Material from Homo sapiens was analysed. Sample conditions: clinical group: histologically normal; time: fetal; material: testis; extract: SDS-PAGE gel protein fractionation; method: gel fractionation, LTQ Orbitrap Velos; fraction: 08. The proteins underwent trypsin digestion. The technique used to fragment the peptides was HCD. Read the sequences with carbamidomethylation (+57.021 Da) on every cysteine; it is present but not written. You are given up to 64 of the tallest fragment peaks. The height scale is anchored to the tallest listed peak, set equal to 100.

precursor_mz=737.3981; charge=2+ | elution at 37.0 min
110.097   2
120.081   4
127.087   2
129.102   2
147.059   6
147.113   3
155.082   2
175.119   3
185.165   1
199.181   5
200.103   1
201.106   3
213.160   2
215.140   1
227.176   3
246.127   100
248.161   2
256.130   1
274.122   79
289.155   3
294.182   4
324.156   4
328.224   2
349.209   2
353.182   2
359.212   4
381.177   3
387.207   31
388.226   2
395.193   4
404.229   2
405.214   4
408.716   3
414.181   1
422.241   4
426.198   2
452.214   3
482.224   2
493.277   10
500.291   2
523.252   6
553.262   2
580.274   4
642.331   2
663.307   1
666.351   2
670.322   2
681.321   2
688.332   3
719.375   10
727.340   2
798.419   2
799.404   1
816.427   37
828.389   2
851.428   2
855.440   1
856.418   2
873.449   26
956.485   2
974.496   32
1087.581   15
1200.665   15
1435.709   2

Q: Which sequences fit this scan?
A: [Carbamyl]-MVIITGPPEAQFK
Probability correct: 0.99

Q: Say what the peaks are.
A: y1 at 147.113; y2 at 294.182; y3 at 422.241; y4 at 493.277; y6 at 719.375; y7 at 816.427; y7++ at 408.716; y8 at 873.449; y9 at 974.496; y10 at 1087.581; y11 at 1200.665; b2 at 274.122; b3 at 387.207; b4 at 500.291; y1-H2O at 129.102; y3-H2O at 404.229; y3-NH3 at 405.214; y7-H2O at 798.419; y7-NH3 at 799.404; y8-H2O at 855.440; y8-NH3 at 856.418; y9-H2O at 956.485; a1 at 147.059; a2 at 246.127; a3 at 359.212; int GP-CO at 127.087; int GP at 155.082; int VI-CO at 185.165; int II-CO at 199.181; int AQ at 200.103; int VI at 213.160; int IT at 215.140; int II at 227.176; int TGP at 256.130; int PPE at 324.156; int IIT at 328.224; int TGPP at 353.182; int GPPE at 381.177; int PPEA at 395.193; int PEAQ at 426.198; int PPEAQ at 523.252; int PPEAQF at 670.322; Imm-F at 120.081

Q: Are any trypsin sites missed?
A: Missed cleavages: none.

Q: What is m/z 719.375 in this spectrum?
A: The peak at m/z 719.375 is assigned to y6, which represents the last 6 residues (PEAQFK), charge 1+.

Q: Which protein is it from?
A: Insulin-like growth factor 2 mRNA-binding protein 1 (IGF2BP1, Q9NZI8), residues 453 to 465 (other genes whose proteins hold it: 2).

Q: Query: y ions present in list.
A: y1, y2, y3, y4, y6, y7, y8, y9, y10 and y11.